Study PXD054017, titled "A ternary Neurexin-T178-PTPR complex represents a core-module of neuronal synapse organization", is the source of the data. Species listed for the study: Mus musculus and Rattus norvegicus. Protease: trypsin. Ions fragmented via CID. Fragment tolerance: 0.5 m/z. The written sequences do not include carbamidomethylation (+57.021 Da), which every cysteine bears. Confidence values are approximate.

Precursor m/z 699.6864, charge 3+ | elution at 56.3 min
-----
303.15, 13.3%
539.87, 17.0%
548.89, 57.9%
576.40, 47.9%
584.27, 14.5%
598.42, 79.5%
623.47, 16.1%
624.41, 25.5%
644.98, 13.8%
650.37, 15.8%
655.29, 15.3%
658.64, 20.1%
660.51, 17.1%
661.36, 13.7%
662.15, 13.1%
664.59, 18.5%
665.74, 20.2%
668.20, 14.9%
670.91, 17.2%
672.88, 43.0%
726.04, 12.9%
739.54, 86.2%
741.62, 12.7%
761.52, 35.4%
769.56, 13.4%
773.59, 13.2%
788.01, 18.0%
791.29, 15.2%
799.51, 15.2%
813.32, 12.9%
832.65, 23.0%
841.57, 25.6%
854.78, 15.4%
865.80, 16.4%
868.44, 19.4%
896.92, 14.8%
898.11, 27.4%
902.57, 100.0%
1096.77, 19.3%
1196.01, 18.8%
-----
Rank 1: ISRVEPEDLGVYYCLQR
Estimated confidence: 90%
Runners-up: n/a
PTMs: only the fixed ones
Theoretical neutral mass: 2096.0361 Da
Precursor error: +0.6 ppm
Intensity explained: 52%
Backbone bonds with an ion: 6 of 16
Taxon: Rattus norvegicus
Measured neutral mass: 2096.037 Da
Stretches of unproven order: I1-G10, Q16-R17
Peak assignments:
- 576.40: y4
- 739.54: y5
- 902.57: y6
- 1096.77: b10
- 548.89: b10^2
- 598.42: b11^2
- 761.52: b13^2
- 841.57: b14^2
- 898.11: b15^2
- 664.59: b6-18
- 832.65: b14-18^2